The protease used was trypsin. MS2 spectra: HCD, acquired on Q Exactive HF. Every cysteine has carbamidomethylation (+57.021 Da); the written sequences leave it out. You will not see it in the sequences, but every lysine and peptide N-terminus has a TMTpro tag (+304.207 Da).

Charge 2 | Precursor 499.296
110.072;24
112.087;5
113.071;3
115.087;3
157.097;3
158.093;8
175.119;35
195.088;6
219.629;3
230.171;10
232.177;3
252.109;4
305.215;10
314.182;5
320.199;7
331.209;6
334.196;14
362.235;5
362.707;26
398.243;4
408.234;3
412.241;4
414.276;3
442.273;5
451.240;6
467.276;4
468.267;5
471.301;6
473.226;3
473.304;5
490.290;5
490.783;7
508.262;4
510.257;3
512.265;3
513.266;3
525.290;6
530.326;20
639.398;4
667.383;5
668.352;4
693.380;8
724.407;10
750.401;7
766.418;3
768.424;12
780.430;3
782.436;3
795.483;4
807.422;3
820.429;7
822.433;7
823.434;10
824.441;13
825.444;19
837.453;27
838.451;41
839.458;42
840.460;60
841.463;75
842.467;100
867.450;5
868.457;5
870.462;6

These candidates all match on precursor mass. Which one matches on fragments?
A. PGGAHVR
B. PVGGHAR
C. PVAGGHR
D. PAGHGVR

D
Matching b and y ions: 4 for A, 2 for B, 2 for C and 11 for D.

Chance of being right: 99%
Ions assigned:
y1	175.119
y3	331.209
y4	468.267
y5	525.290
b2	473.304
b3	530.326
b4	667.383
b4²⁺	334.196
b5	724.407
b5²⁺	362.707
b6²⁺	412.241
y1-NH3	158.093
y3-NH3	314.182
y4-NH3	451.240
y5-NH3	508.262
p-H2O²⁺	490.290
p-NH3²⁺	490.783
int. GHG	252.109
imm(H)	110.072
imm(R-NH3)	112.087
tag ion	305.215